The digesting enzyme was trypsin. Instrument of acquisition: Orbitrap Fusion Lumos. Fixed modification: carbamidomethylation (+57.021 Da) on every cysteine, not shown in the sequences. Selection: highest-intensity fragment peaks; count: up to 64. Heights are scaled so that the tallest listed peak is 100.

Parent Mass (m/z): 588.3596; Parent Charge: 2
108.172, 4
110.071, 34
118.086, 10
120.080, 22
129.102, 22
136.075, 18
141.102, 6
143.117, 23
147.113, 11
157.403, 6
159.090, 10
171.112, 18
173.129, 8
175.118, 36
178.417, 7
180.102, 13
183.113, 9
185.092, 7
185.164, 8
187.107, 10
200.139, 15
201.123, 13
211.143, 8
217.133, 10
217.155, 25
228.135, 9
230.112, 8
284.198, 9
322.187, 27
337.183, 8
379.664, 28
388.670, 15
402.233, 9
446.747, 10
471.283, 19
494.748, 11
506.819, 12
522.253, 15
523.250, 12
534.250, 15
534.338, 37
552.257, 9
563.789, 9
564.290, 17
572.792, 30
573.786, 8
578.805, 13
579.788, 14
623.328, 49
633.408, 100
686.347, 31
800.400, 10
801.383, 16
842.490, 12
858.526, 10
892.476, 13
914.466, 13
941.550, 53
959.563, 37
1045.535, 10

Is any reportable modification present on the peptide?
No modification to report.

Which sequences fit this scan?
VALLHVPAGTVV, 0.99

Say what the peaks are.
b6+	633.408
b10-H2O+	941.550
b5+	534.338
b10+	959.563
H immonium	110.071
y2+	217.155
a2+	143.117
b10-H2O++	471.283
b2+	171.112
b9+	858.526
y1+	118.086
b3+	284.198
int. AGT	230.112

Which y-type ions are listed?
y1 and y2.

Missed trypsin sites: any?
None were missed.

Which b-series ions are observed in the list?
b2, b3, b5, b6, b9 and b10.